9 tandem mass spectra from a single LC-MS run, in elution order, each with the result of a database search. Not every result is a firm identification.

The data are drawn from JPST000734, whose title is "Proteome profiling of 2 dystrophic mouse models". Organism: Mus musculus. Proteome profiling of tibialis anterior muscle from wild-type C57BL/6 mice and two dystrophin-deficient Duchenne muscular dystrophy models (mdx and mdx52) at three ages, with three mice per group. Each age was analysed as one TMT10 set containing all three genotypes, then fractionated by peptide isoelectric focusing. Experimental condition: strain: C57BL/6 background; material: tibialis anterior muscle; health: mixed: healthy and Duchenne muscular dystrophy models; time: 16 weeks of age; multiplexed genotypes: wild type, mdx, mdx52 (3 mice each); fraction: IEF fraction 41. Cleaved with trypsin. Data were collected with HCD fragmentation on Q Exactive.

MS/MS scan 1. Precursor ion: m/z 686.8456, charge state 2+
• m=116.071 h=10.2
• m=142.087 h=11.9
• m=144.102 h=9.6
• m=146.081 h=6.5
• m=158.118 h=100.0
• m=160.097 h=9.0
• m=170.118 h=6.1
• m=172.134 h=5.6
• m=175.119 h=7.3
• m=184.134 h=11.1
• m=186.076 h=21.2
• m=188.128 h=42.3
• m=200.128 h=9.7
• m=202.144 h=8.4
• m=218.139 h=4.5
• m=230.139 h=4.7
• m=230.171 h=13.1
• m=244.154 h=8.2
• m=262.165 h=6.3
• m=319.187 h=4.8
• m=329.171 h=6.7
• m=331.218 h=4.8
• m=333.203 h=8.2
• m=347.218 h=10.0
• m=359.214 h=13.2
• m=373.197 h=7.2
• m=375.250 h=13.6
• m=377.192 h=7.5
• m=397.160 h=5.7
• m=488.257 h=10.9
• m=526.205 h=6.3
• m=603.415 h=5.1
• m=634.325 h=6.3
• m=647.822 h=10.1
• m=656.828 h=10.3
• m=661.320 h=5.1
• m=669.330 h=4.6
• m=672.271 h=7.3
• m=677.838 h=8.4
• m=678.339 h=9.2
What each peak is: {"y1 +R": 175.119, "y3 +AK[+229.1629]": 603.415, "b1 +[+229.1629]-E": 359.214, "b2 +E": 488.257, "a1": 331.218, "prec-H2O 2+": 677.838, "prec-NH3 2+": 678.339, "tag ion": 230.171}
Best hit: [+229.1629]-EEEDAK[+229.1629]R, carrying a calcium ion in place of two protons (+37.947 Da) at an undetermined site [40%]

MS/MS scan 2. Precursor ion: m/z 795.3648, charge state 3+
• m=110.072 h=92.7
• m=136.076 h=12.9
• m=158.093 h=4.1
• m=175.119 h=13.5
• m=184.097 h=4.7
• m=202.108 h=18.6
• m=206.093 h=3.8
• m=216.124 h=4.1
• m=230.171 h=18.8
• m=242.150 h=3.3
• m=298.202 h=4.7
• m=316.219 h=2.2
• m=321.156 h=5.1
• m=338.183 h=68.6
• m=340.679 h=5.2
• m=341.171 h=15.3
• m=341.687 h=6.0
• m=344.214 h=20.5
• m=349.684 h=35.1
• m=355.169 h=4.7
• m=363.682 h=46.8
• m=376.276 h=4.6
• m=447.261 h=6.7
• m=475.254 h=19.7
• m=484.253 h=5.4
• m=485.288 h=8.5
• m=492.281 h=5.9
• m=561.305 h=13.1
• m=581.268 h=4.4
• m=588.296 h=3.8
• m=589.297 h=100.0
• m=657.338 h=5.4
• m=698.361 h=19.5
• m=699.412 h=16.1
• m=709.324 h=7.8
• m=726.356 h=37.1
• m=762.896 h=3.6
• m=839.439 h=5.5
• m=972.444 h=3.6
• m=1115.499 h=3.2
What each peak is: {"y1 +R": 175.119, "y2 +Y": 338.183, "y4 +QD": 581.268, "y6 +YK[+100.0160]": 972.444, "b1 +[+229.1629]-N": 344.214, "b2 +M": 475.254, "b3 +N": 589.297, "b4 +H": 726.356, "b4 2+": 363.682, "b5 +I": 839.439, "b6 2+ +Q": 484.253, "y1-NH3": 158.093, "y2-NH3": 321.156, "b4-NH3": 709.324, "b4-NH3 2+": 355.169, "a1": 316.219, "a2": 447.261, "a3": 561.305, "a4": 698.361, "int IQ": 242.150, "imm(H)": 110.072, "imm(Y)": 136.076, "tag ion": 230.171}
Best hit: [+229.1629]-NMNHIQSDNEYK[+100.0160]QDYR [90%]

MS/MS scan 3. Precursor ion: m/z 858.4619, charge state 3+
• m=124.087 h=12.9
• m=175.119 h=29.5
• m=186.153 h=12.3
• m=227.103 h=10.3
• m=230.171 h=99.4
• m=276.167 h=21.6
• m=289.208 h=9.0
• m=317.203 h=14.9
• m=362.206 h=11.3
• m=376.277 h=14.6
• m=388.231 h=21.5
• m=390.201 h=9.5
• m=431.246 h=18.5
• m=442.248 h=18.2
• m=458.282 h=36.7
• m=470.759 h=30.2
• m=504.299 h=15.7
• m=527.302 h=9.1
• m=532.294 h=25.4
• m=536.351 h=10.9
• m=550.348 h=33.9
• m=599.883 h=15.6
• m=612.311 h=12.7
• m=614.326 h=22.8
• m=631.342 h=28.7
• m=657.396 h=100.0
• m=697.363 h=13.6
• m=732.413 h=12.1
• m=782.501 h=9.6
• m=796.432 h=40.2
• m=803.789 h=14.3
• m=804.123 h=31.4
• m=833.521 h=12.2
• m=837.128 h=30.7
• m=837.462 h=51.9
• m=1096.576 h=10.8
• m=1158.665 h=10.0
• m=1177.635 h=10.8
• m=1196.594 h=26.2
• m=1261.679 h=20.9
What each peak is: {"y1 +R": 175.119, "y3 +VN": 388.231, "y5 +PE": 614.326, "b1 +[+229.1629]-S": 317.203, "b2 +N": 431.246, "b3 +T": 532.294, "b6 2+ +PIK[+229.1629]": 550.348, "b7 2+ +V": 599.883, "b8 2+ +D": 657.396, "y6-CH4SO": 697.363, "y7-CH4SO": 796.432, "y10-CH4SO": 1196.594, "a1": 289.208, "a3": 504.299, "prec-CH4SO 3+": 837.128, "int PIK[+229.1629]VD": 782.501, "tag ion": 230.171, "prec-CH4SO 3+ iso1": 837.462}
Best hit: [+229.1629]-SNTPIK[+229.1629]VDGK[+100.0160]DVM[+15.9949]PEVNR [75%]

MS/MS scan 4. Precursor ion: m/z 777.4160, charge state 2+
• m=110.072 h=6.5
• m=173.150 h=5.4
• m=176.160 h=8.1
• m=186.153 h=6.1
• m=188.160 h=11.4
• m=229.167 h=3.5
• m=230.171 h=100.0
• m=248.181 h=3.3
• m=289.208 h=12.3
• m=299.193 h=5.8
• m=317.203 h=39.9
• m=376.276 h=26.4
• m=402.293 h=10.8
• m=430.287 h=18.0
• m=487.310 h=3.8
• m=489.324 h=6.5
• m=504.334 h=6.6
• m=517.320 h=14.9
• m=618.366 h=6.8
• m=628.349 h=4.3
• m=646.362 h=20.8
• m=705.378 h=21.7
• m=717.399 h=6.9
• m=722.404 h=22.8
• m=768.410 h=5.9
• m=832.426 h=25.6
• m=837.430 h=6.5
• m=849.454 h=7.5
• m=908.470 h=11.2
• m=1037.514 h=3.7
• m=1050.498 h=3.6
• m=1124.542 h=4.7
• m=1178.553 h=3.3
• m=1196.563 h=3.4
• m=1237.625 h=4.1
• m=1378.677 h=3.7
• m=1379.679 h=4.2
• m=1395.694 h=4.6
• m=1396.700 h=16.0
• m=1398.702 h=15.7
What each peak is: {"y1 +K[+229.1629]": 376.276, "y2 +Q": 504.334, "y3 +W[+31.9898]": 722.404, "y4 +D": 837.430, "y5 +A": 908.470, "y6 +E": 1037.514, "y7 +S": 1124.542, "y8 +L": 1237.625, "b1 +[+229.1629]-S": 317.203, "b2 +L": 430.287, "b3 +S": 517.320, "b4 +E": 646.362, "b5 +A": 717.399, "b6 +D": 832.426, "b7 +W[+31.9898]": 1050.498, "b8 +Q": 1178.553, "y2-NH3": 487.310, "y3-NH3": 705.378, "b4-H2O": 628.349, "a1": 289.208, "a2": 402.293, "a3": 489.324, "a4": 618.366, "prec-H2O 2+": 768.410, "tag ion": 230.171}
Best hit: [+229.1629]-SLSEADW[+31.9898]QK[+229.1629] [90%]

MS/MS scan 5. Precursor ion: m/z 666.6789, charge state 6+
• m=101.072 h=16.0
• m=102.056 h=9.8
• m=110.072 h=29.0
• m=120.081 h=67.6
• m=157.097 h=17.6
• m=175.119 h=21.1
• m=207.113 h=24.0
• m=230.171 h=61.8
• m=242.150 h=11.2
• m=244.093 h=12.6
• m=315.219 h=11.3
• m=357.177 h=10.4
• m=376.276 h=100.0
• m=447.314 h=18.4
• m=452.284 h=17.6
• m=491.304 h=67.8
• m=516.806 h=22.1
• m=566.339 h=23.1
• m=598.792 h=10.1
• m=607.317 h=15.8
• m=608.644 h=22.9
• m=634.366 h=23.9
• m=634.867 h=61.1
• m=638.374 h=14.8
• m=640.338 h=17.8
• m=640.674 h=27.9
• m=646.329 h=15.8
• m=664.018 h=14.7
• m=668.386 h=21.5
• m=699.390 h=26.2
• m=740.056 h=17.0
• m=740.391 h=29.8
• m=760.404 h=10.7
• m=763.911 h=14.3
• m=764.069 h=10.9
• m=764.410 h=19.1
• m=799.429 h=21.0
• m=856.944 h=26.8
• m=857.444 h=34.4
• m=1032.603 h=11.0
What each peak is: {"y1 +K[+229.1629]": 376.276, "y2 +D": 491.304, "y3 +F": 638.374, "y11 2+": 760.404, "b4": 646.329, "b9 2+": 598.792, "b12 3+ +HK[+229.1629]E": 607.317, "b13 3+ +V": 640.338, "b14 3+ +A": 664.018, "b16 3+ +LD": 740.056, "b20 3+": 857.444, "int LQ": 242.150, "imm(Q)": 101.072, "imm(E)": 102.056, "imm(H)": 110.072, "imm(F)": 120.081, "tag ion": 230.171, "b13 3+ iso1": 640.674, "b16 3+ iso1": 740.391}
Best hit: [+229.1629]-TEEGLQGHDHK[+229.1629]EVALDAPSPDRTPEVSFDK[+229.1629] picked at isotope +3 [65%]; else [+229.1629]-TEEGLQ[+0.9840]GHDHK[+229.1629]EVALDAPSPDRTPEVSFDK[+229.1629] picked at isotope +2 [10%]
Either deamidation, or the instrument picked a heavier isotope.

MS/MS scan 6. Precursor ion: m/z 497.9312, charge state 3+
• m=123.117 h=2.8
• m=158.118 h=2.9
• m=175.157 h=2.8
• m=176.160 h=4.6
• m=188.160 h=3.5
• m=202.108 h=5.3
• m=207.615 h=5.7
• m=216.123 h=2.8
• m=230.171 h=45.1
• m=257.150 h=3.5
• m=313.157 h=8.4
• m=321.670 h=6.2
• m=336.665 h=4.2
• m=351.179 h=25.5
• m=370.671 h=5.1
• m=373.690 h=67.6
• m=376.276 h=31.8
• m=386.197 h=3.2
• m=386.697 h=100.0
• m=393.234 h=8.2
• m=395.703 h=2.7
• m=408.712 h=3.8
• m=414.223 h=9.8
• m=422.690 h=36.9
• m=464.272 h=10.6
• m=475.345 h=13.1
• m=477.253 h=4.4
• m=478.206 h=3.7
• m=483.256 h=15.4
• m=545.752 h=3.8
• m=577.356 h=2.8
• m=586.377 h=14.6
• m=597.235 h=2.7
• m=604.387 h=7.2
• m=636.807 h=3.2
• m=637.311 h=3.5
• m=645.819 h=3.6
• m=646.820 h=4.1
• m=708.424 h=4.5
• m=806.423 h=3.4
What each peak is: {"y1 +K[+229.1629]": 376.276, "y2 +V": 475.345, "y3 2+ +E[+37.9469]": 321.670, "b1 +[+229.1629]-Y": 393.234, "b2 +A": 464.272, "b3 +L": 577.356, "y3-NH3 2+": 313.157, "y4-NH3 2+": 370.671, "tag ion": 230.171}
Best hit: [+229.1629]-YALTGDEVK[+229.1629] with a calcium ion in place of two protons (+37.947 Da) (unlocalised) [90%]

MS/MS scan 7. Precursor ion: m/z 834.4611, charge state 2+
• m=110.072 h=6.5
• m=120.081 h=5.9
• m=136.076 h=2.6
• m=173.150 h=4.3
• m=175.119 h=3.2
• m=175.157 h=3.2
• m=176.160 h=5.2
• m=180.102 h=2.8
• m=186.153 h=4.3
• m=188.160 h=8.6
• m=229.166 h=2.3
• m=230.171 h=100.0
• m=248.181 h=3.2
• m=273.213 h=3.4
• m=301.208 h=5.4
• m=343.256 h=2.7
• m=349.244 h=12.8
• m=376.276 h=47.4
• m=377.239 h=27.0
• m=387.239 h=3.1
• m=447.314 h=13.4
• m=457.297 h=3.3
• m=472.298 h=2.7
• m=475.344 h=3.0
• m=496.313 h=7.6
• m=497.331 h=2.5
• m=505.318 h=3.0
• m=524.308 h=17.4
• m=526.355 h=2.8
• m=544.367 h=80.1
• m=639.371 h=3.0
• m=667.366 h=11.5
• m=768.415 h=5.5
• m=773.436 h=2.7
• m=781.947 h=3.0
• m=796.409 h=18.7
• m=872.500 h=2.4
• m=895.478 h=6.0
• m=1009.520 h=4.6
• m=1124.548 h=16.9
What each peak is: {"y1 +K[+229.1629]": 376.276, "y2 +A": 447.314, "y3 +P": 544.367, "y5 +ND": 773.436, "y6 +V": 872.500, "b1 +[+229.1629]-F": 377.239, "b2 +F": 524.308, "b3 +E[+14.0157]": 667.366, "b4 +E": 796.409, "b5 +V": 895.478, "b6 +N": 1009.520, "b7 +D": 1124.548, "y3-H2O": 526.355, "a1": 349.244, "a2": 496.313, "a3": 639.371, "a4": 768.415, "imm(F)": 120.081, "tag ion": 230.171}
Best hit: [+229.1629]-FFE[+14.0157]EVNDPAK[+229.1629] [90%]

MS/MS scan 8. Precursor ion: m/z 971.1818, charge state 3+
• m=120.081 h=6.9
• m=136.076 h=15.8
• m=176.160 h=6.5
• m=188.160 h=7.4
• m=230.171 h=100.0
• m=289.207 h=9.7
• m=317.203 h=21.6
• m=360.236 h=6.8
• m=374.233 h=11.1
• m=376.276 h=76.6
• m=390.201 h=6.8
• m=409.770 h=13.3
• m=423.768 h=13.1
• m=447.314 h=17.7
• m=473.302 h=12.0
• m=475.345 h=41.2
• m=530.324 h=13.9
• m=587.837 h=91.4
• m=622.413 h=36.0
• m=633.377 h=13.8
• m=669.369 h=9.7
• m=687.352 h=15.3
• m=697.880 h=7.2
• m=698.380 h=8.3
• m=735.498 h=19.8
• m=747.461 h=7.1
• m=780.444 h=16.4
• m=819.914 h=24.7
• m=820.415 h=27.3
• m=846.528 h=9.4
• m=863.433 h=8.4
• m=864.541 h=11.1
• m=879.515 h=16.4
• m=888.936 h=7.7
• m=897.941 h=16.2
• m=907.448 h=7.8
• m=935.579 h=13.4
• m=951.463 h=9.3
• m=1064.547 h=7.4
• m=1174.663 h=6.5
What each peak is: {"y1 +K[+229.1629]": 376.276, "y2 +V": 475.345, "y3 +F": 622.413, "y4 +L": 735.498, "y5 +E": 864.541, "y6 +A": 935.579, "b1 +[+229.1629]-C[+57.0215]": 390.201, "b2 +K[+229.1629]": 747.461, "b2 2+": 374.233, "b3 +V": 846.528, "b3 2+": 423.768, "b4 2+ +V": 473.302, "b5 2+ +N": 530.324, "b6 +D": 1174.663, "b6 2+": 587.837, "b7 2+ +Y": 669.369, "b8 2+ +G": 697.880, "b10 2+ +ED": 819.914, "b11 2+ +S": 863.433, "b12-H2O 2+": 897.941, "imm(F)": 120.081, "imm(Y)": 136.076, "tag ion": 230.171, "b8 2+ iso1": 698.380, "b10 2+ iso1": 820.415}
Best hit: [+229.1629]-C[+57.0215]K[+229.1629]VVNDYGEDSSYAELFVK[+229.1629] picked at isotope +1 [99%]

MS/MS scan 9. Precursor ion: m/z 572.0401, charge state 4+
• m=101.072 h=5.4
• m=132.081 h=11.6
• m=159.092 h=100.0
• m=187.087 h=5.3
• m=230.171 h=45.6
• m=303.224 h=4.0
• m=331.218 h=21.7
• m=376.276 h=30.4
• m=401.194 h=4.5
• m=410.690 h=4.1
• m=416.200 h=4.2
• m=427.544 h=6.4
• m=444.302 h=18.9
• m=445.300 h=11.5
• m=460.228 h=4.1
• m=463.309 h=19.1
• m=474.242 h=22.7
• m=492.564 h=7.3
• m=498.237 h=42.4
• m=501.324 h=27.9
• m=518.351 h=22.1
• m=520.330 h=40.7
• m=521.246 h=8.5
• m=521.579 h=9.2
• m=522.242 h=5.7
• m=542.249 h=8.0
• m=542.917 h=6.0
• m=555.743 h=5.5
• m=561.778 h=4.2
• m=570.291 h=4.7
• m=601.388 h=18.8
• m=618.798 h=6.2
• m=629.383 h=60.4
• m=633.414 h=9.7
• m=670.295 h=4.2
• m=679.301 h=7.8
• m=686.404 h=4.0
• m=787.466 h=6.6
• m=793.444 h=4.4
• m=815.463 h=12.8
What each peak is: {"y1 +K[+229.1629]": 376.276, "y2 +S": 463.309, "y3 +G": 520.330, "y4 +L": 633.414, "y5 +C[+57.0215]": 793.444, "y7 2+ +PD[+37.9469]": 522.242, "y10 2+ +AEN": 679.301, "b1 +[+229.1629]-T": 331.218, "b2 +L": 444.302, "b3 +G": 501.324, "b4 +Q": 629.383, "b5 +W": 815.463, "y2-H2O": 445.300, "y10-H2O 2+": 670.295, "a1": 303.224, "a4": 601.388, "a5": 787.466, "imm(Q)": 101.072, "imm(W)": 159.092, "tag ion": 230.171}
Best hit: [+229.1629]-TLGQWIAENPDC[+57.0215]LGSK[+229.1629] plus a calcium ion in place of two protons (+37.947 Da), site not determined [90%]